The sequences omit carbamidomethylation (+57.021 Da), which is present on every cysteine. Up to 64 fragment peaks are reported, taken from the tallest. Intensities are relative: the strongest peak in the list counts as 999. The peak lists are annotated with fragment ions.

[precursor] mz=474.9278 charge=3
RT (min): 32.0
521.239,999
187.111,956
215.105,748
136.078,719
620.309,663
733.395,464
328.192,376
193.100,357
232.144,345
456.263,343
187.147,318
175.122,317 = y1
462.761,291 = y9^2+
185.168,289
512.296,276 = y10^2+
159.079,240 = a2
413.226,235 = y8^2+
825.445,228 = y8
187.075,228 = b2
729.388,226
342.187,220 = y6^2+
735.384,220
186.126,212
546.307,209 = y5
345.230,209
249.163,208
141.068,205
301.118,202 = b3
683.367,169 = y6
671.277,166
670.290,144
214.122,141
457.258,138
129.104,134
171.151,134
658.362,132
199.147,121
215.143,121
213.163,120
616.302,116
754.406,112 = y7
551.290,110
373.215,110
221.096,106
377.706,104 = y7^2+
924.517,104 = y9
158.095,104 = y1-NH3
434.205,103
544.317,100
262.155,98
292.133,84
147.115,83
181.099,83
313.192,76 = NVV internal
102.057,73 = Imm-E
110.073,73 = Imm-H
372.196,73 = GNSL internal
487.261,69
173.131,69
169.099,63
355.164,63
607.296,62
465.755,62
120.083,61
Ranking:
- GENVVVAAHGNSLR, probability 99%
Elemental formula: C59H99N21O20
Calculated monoisotopic mass: 1421.7375 Da
Precursor error: +16.9 ppm
Backbone bonds with an ion: 9 of 13
Taxon: Brochothrix thermosphacta
Neutral mass: 1421.762 Da
Order taken from the database: G1-E2, G10-L13
Probable second peptide in the scan: DVLVSSDGR (2+), giving 215.105 = b2; 232.144 = y2; 328.192 = b3; 434.205 = y4; 521.239 = y5; 620.309 = y6; 733.395 = y7

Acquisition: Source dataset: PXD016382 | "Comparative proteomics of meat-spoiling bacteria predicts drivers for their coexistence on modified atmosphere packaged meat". The sample was digested using trypsin. Mass spectrometer Q Exactive HF-X, fragmentation HCD.